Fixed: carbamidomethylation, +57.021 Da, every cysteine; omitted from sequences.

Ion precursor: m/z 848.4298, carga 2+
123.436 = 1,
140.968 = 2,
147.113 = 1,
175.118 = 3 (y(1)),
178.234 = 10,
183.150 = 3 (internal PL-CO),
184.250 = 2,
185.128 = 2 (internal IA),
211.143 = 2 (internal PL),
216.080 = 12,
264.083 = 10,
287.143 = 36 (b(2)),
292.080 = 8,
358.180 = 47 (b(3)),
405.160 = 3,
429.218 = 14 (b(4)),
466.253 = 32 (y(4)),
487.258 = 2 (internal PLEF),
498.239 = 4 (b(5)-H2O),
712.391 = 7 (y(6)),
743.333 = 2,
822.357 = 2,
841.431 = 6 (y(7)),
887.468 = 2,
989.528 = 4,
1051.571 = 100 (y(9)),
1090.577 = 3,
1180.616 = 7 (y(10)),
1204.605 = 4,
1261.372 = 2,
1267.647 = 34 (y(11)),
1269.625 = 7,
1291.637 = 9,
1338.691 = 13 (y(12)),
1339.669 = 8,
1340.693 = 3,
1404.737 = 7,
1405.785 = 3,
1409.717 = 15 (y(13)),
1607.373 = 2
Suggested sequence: [Acetyl]-MIAASEPLEFVPHGR (99%)
Modifications: acetylation on the N-terminus | Mass error: +0.0 ppm | Explained intensity: 75% | Cleavages seen: 9 of 14 | Measured neutral mass: 1694.845 Da | Residues the ladder does not order: M1-I2, P7-L8, F10-V11, P12-G14

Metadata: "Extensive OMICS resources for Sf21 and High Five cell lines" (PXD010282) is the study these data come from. Species listed for the study: Spodoptera frugiperda and Trichoplusia ni. Sample details: strain: High Five; material: cells; extract: tryptic peptides, high pH reversed-phase prefractionated; method: MaxQuant Andromeda peak list, HCD FTMS. Proteolytic enzyme: trypsin. Processing: isotope clusters collapsed and converted to charge 1; other peaks left as measured.